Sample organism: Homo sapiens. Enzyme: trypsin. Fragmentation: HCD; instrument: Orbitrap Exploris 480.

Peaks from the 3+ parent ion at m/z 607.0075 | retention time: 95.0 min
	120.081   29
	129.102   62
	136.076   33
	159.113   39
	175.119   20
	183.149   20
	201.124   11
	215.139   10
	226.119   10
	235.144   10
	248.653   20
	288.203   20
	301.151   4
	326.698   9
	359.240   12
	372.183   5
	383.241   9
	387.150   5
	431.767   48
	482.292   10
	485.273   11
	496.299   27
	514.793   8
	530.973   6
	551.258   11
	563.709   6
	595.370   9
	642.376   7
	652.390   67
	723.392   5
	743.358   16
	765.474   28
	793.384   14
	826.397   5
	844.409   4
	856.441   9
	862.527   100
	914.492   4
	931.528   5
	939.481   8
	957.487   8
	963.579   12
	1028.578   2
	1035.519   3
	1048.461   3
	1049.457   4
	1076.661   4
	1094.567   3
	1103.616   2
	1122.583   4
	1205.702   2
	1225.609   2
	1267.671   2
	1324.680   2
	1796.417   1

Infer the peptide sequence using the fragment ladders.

Precursor: m/z 607.0075; charge: 3+; neutral mass: 1818.001 Da.

y series, C-terminal end first, starting from the mass of water plus a proton (19.018):
y1 175.119: +156.101 = R
y3 359.240: +184.121 = a gap (could be A + L/I, in either order)
y4 496.299: +137.059 = H
y5 595.370: +99.071 = V
y6 652.390: +57.020 = G
y7 765.474: +113.084 = L/I
y8 862.527: +97.053 = P
y9 963.579: +101.052 = T
y10 1076.661: +113.082 = L/I
y11 1205.702: +129.041 = E
The last y ion falls 613.31 short of MH+, which corresponds to a gap that this step does not resolve

Series: b; read from: N-terminus; start: a proton (1.007):
b? 485.273: +484.266 = a gap that this step does not resolve
b? 743.358: +258.085 = a mass that would fit E + E
b? 856.441: +113.083 = L/I
b? 957.487: +101.046 = T

Given the precursor mass, the b ion at 485.273 and the y ion at 1205.702 break bonds that are 129.04 apart: E

Combined: <484.266>EELTPLGVH<184.121>R. These steps give only the mass of each gap. L = Leu or Ile.

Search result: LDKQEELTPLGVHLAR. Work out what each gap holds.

484.266 Da is LDKQ, whose residues add up to 484.265.
184.121 Da is LA, whose residues add up to 184.121.
Peptide mass: 1818.000 Da (calculated).

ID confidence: 99%
Peak annotations: 175.119 = y1, 201.124 = a2, 215.139 = int LT, 248.653 = y4²⁺, 326.698 = y6²⁺, 359.240 = y3, 372.183 = b6²⁺, 383.241 = y7²⁺, 387.150 = int QEE, 431.767 = y8²⁺, 482.292 = y9²⁺, 485.273 = b4, 496.299 = y4, 530.973 = y14³⁺, 595.370 = y5, 652.390 = y6, 723.392 = y13-NH3²⁺, 743.358 = b6, 765.474 = y7, 856.441 = b7, 862.527 = y8, 939.481 = b8-H2O, 957.487 = b8, 963.579 = y9, 1076.661 = y10, 1205.702 = y11